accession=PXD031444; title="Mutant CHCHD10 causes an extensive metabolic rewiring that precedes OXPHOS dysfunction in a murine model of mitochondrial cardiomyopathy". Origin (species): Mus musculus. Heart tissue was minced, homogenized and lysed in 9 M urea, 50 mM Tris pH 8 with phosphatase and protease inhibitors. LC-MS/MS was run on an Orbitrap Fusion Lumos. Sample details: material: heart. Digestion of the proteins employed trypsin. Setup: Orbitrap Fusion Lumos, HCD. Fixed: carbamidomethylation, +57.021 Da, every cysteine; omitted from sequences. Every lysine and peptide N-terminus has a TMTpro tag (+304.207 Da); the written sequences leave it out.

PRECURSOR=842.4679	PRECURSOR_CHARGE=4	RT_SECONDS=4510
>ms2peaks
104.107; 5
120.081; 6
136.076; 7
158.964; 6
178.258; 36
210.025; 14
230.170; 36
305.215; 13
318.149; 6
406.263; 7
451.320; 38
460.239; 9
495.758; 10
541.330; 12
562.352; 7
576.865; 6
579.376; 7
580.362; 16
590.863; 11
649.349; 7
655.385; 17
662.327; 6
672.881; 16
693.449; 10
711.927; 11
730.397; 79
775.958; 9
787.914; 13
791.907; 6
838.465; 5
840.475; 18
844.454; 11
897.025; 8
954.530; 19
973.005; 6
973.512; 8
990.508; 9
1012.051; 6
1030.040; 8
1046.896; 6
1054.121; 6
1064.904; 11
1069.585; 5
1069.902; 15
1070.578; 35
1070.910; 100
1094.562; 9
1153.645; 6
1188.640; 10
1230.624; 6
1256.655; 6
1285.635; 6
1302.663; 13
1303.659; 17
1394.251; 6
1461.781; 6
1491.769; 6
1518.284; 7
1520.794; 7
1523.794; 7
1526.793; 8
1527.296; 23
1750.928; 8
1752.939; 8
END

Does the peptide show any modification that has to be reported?
Yes. Modification list: deamidation on N11.

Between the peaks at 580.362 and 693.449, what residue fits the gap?
The spacing of 113.087 matches leucine or isoleucine (L/I), whose residue mass is 113.084.

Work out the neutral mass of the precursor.
3365.842 Da [(m/z − 1.00728) × 4].

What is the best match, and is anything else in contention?
1) TNEKVELQELN[Deamidated]DRFANYIEK (secure, 99%)

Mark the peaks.
120.08 is F immonium; 136.08 is Y immonium; 305.22 is tag ion; 406.26 is b1; 451.32 is y1; 541.33 is b4²⁺; 562.35 is y2-H2O; 580.36 is y2; 590.86 is b5²⁺; 649.35 is b3; 655.39 is b6²⁺; 672.88 is y8²⁺; 693.45 is y3; 711.93 is b7²⁺; 730.40 is y9²⁺; 775.96 is b8²⁺; 787.91 is y10²⁺; 840.48 is b9²⁺; 844.45 is y11²⁺; 897.03 is b10²⁺; 954.53 is b11²⁺; 973.01 is y13²⁺; 973.51 is y13²⁺ iso1; 1012.05 is b12²⁺; 1394.25 is b18²⁺